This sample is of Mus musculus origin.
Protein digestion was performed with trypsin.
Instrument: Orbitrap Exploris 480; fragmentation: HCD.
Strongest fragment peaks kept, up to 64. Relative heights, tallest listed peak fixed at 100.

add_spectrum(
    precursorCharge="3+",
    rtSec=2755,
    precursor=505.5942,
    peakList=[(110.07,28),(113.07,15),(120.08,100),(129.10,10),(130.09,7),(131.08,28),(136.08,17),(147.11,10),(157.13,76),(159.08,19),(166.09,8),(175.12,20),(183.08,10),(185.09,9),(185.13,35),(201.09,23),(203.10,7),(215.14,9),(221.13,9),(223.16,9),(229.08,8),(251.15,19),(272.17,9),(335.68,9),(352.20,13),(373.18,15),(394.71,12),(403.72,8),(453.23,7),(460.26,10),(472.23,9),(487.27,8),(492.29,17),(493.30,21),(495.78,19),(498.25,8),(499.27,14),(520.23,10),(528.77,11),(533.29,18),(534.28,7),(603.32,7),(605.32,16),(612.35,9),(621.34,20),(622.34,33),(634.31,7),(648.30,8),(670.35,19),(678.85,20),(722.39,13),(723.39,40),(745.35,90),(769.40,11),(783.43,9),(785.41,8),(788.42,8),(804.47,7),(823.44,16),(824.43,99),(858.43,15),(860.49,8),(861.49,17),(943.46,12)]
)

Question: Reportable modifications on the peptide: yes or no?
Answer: Negative.

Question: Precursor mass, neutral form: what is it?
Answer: Mass (neutral) 1513.761 Da, computed as (m/z − 1.00728) × 3.

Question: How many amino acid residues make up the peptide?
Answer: It has 13 residues.

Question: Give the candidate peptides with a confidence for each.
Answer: GTFTLHIPQDTER, near certain, 99%

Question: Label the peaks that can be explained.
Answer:
175.12 y1 +R
520.23 y4 +DTE
648.30 y5 +Q
745.35 y6 +P
373.18 y6(2+)
858.43 y7 +I
498.25 y8(2+) +H
605.32 y10(2+) +TL
678.85 y11(2+) +F
159.08 b2 +GT
670.35 y11-17(2+)
131.08 a2
352.20 internal TLH
110.07 H immonium
120.08 F immonium

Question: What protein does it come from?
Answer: Cartilage intermediate layer protein 1 (Cilp, Q66K08), residues 524 to 536.